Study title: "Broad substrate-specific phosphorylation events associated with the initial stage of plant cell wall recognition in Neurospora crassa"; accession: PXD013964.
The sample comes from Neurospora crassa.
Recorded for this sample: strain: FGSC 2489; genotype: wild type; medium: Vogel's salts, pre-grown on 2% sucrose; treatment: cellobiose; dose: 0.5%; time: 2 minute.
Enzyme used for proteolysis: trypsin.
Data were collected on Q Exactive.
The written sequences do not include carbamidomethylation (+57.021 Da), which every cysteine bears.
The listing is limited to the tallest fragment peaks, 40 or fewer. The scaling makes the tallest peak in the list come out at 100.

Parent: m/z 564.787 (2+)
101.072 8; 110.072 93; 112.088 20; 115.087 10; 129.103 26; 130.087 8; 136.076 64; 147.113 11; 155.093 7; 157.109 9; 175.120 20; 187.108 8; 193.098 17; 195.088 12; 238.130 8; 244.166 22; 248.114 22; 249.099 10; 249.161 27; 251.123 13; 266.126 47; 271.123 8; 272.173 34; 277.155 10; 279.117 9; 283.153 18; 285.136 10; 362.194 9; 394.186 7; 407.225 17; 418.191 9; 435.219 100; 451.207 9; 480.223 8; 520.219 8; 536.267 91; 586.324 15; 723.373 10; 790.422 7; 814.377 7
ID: YLEHGVDAPK, probability 0.85; other, probability 0.15
Mods: none
Molecular formula: C51H77N13O16
Theoretical neutral mass: 1127.5611 Da
Share of listed intensity explained: 36%
Bonds covered: 6 of 9
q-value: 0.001
Species: Neurospora crassa
Peptide ends: one end was not made by the enzyme
Order taken from the database: Y1-L2, G5-D7
Annotation: imm H at 110.072 | y(1)-H2O at 129.103 | y(1)-NH3 at 130.087 | imm Y at 136.076 | y(1) at 147.113 | y(2) at 244.166 | a(2) at 249.161 | b(2) at 277.155 | y(7) 2+ at 362.194 | y(6) at 586.324 | y(7) at 723.373 | b(7) at 814.377